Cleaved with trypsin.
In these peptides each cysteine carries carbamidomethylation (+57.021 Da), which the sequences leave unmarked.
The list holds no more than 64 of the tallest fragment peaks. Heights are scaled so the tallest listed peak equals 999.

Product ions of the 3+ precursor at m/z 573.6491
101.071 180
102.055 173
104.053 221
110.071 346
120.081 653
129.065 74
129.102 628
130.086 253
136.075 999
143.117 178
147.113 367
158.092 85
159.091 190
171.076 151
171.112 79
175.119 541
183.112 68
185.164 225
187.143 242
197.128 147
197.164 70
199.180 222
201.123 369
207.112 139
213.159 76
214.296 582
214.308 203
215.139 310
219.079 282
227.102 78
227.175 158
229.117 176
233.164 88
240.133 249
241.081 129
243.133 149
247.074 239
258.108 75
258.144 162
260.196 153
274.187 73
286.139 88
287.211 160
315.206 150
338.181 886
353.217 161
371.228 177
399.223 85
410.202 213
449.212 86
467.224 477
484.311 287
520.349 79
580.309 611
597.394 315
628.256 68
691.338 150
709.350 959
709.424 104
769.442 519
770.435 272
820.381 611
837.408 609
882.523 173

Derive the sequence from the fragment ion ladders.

The precursor is at m/z 573.6491, its charge is 3+, and its neutral mass is 1717.925 Da.

y-ion series, C-terminus onward, starting at 19.018 (water plus a proton):
y1 175.119: +156.101 = R
y2 338.181: +163.062 = Y
y3 467.224: +129.043 = E
y4 580.309: +113.085 = L/I
y5 709.350: +129.041 = E
y6 837.408: +128.058 = Q
End of the y ladder to MH+: 881.52 = an unassigned stretch

With a proton (1.007) as the starting point, the b ladder from the N-terminus reads:
b2 258.144: +257.137 = a gap, perhaps E + K, or R + T
b3 371.228: +113.084 = L/I
b4 484.311: +113.083 = L/I
b5 597.394: +113.083 = L/I
b7 769.442: +172.048 = a gap, perhaps D + G
b8 882.523: +113.081 = L/I

These steps get as far as {257.137}LLL{172.048}LQELEYR, leaving the gaps open. L = Leu or Ile.

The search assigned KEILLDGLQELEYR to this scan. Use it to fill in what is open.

257.137 Da is KE, whose residues add up to 257.138.
172.048 Da is DG, whose residues add up to 172.048.
The peptide's calculated mass is 1717.925 Da.

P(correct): 99%
Interpreted peaks:
101.07: Q immonium
102.06: E immonium
136.08: Y immonium
143.12: int. GL-CO
158.09: y1-NH3
171.11: int. GL
175.12: y1
199.18: int. IL-CO
201.12: int. LD-CO
215.14: int. EI-CO
227.18: int. IL
229.12: int. LD
240.13: b2-H2O
243.13: int. EI
258.11: int. QE
258.14: b2
286.14: int. LDG
338.18: y2
353.22: b3-H2O
371.23: b3
399.22: int. LLDG
410.20: y6-H2O^2
449.21: y3-H2O
467.22: y3
484.31: b4
580.31: y4
597.39: b5
691.34: y5-H2O
709.35: y5
769.44: b7
820.38: y6-NH3
837.41: y6
882.52: b8